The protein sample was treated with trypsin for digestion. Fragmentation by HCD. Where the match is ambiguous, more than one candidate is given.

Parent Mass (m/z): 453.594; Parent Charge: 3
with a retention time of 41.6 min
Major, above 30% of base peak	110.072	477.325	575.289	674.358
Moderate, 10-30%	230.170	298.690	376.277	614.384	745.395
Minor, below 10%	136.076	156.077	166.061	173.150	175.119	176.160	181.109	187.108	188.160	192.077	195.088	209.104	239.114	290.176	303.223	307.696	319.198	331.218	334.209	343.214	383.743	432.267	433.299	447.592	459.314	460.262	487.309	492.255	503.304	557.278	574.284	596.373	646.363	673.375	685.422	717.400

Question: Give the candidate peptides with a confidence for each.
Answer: (+229.16)-TEDVAHTK(+229.16)
ID confidence: 99%
Alternatives: none in contention

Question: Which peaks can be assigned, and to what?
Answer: 376.277 [y1 +K(+229.16)] | 477.325 [y2 +T] | 614.384 [y3 +H] | 307.696 [y3++] | 685.422 [y4 +A] | 343.214 [y4++] | 331.218 [b1 +(+229.16)-T] | 460.262 [b2 +E] | 575.289 [b3 +D] | 674.358 [b4 +V] | 745.395 [b5 +A] | 492.255 [b7++ +HT] | 459.314 [y2-H2O] | 596.373 [y3-H2O] | 298.690 [y3-H2O++] | 334.209 [y4-H2O++] | 383.743 [y5-H2O++] | 557.278 [b3-H2O] | 303.223 [a1] | 432.267 [a2] | 646.363 [a4] | 717.400 [a5] | 447.592 [prec-H2O+++] | 181.109 [internal-AH-CO] | 209.104 [internal-AH] | 239.114 [internal-HT] | 110.072 [Imm-H] | 230.170 [intact tag]

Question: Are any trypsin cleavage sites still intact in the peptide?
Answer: No site was missed.

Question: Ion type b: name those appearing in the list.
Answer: b1, b2, b3, b4, b5 and b7.

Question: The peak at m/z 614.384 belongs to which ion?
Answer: Ion: y3. m/z: 614.384. Corresponds to the last 3 residues (HTK), charge 1+.